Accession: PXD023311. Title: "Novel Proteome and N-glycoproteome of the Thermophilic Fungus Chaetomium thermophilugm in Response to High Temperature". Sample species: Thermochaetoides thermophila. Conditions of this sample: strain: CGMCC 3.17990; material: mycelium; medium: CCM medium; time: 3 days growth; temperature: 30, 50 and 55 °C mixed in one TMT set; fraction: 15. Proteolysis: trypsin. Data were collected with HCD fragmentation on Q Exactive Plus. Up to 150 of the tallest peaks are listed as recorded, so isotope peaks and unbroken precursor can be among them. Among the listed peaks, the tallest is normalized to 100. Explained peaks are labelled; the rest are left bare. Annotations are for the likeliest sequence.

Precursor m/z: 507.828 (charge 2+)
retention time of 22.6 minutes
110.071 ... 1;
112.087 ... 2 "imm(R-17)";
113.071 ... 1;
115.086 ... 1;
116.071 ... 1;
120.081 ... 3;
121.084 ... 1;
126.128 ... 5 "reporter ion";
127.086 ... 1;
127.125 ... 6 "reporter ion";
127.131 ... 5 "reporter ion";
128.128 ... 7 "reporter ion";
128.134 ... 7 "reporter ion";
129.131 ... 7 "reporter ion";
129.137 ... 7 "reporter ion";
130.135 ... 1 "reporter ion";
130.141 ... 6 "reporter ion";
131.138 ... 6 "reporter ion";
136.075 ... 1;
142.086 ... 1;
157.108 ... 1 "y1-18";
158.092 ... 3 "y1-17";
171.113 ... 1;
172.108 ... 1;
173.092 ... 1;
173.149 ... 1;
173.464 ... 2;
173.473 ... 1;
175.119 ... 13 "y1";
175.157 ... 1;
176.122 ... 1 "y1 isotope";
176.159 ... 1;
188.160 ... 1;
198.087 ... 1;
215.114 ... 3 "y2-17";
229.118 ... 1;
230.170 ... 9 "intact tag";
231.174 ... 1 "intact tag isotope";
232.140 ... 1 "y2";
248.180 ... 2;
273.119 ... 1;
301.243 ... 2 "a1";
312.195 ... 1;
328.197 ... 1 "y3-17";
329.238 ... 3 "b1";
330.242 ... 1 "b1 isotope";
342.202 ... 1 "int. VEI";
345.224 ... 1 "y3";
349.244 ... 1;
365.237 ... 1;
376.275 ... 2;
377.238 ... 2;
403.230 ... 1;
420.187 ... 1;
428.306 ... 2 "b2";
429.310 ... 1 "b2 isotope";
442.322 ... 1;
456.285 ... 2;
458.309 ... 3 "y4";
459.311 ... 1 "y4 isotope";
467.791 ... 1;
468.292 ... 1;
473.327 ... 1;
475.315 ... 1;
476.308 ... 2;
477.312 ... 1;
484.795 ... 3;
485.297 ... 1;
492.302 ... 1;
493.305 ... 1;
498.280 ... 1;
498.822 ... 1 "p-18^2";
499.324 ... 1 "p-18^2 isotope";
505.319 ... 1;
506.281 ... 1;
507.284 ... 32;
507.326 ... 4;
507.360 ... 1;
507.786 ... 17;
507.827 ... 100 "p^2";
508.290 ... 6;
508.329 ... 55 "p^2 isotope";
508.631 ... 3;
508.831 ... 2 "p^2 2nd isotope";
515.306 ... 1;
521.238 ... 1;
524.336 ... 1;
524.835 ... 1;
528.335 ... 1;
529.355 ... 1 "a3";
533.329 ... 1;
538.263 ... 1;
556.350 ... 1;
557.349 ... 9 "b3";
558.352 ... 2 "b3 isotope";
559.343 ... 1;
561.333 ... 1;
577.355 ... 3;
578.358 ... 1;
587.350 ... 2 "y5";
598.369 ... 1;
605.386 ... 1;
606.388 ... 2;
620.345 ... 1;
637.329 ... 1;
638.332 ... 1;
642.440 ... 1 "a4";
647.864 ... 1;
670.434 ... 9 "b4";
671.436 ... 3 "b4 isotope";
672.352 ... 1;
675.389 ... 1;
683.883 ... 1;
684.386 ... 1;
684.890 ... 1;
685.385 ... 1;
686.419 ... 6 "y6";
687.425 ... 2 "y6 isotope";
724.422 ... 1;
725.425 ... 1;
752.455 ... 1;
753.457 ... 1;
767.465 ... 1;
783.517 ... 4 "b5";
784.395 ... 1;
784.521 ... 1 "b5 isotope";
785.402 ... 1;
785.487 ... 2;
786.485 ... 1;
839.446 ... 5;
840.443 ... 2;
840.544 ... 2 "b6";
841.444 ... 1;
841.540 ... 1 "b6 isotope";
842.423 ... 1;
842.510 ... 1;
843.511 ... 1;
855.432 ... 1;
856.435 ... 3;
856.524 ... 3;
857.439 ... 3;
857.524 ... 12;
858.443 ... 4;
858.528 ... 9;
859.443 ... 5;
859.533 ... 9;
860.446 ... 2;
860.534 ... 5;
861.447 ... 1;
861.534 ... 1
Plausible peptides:
* [TMT6plex]-VVEILGR 0.99
Theoretical neutral mass: 1013.6436 Da | Explained intensity: 61% | Organism: Chaetomium thermophilum